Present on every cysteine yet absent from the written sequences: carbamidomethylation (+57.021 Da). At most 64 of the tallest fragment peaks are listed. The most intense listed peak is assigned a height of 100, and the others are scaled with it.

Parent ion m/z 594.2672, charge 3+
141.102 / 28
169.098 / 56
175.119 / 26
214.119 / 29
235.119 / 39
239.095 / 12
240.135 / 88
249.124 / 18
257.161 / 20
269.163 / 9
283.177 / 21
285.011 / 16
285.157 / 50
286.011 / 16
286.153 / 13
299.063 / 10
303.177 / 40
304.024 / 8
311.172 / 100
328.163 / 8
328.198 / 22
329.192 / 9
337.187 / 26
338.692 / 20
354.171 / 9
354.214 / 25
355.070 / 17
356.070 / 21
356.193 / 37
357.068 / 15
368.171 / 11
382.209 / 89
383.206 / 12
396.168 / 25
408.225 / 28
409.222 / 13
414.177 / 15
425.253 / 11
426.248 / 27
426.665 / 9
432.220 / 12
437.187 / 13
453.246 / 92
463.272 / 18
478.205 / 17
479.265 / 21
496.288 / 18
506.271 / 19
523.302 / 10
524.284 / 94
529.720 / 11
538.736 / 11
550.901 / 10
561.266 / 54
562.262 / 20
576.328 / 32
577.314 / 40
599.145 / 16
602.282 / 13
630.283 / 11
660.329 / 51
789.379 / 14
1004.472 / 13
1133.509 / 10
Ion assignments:
y1 +R 175.119
y2 +Q 303.177
y3 +E 432.220
y4 +E 561.266
y5 +V 660.329
y6 +E 789.379
y8 +NT 1004.472
y9 +E 1133.509
b3 +EFH 414.177
y2-NH3 286.153
b3-H2O 396.168
b5-H2O 630.283
b7-H2O++ 437.187
a2 249.124
Peptide: EFHPHENTEVEEQR
Reliability: almost certain
Other possibilities: none
Molecular formula: C75H109N23O28
Mass error: -0.8 ppm
Matched intensity: 19%
Backbone bonds with an ion: 9 of 13
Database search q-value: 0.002
From protein: Protein mono-ADP-ribosyltransferase PARP4 (Parp4, E9PYK3)
Protein positions: 566-579
Taxon: Mus musculus
Observed mass: 1779.780 Da

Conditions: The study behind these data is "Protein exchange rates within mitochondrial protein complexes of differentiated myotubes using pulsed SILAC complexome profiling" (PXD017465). Organism(s): Mus musculus. Differentiated mouse C2C12 myotubes were pulse-labelled with heavy SILAC amino acids for 6 or 7 hours. Mitochondrial complexes were separated by blue native PAGE and the gel was cut into 48 slices, to measure protein exchange rates within mitochondrial complexes. Conditions of this sample: strain: C2C12; material: differentiated myotubes, mitochondrial fraction; treatment: pulsed SILAC heavy arginine and lysine; time: 7 hours labelling. Proteolytic enzyme: trypsin. Mass spectrometer: Q Exactive. Fragmentation method: HCD.